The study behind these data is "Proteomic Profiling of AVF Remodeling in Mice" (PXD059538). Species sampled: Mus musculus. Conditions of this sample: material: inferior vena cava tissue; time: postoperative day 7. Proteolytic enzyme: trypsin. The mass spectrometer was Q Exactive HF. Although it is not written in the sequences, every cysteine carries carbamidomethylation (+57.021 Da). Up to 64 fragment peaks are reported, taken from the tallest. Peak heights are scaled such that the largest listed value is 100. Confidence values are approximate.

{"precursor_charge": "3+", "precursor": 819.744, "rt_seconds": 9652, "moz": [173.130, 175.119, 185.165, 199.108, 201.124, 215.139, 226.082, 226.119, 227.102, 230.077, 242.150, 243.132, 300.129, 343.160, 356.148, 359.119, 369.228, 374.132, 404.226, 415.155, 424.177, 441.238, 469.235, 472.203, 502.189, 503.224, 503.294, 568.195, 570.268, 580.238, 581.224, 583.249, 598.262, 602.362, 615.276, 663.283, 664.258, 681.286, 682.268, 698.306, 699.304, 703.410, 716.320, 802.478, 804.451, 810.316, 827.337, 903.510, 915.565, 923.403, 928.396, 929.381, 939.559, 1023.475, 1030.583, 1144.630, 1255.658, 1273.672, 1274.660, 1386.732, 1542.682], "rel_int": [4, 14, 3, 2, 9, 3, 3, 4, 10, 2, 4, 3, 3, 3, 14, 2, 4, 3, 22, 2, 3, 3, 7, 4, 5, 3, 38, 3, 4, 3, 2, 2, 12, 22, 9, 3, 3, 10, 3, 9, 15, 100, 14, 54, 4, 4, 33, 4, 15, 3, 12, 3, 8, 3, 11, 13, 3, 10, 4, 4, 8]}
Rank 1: SDGNQLTPEEIENDLVTVVTQR
Confidence: very high
Calculated mass: 2456.2031 Da
Matched intensity: 70%
From protein: CD109 antigen (Cd109, Q8R422)
Position in protein: 380-401
Taxon: Mus musculus
Measured neutral mass: 2456.210 Da
Marked peaks: y6 (703.410) | y7 (802.478) | y4 (503.294) | y3 (404.226) | y5 (602.362) | y8 (915.565) | int PEE (356.148) | b7 (716.320) | y1 (175.119) | y10 (1144.630) | y9 (1030.583) | int PE (227.102) | y11 (1273.672) | int VT (201.124) | b7-H2O (698.306) | b6 (615.276) | b5 (502.189) | int QL (242.150) | int IEND (472.203) | int VT-CO (173.130) | y11-H2O (1255.658) | int LT (215.139) | int LTPE (441.238) | b4 (374.132) | int EI (243.132) | int GNQ (300.129) | int NDL (343.160) | int TP (199.108) | int ND (230.077) | int DGNQ (415.155) | int END (359.119)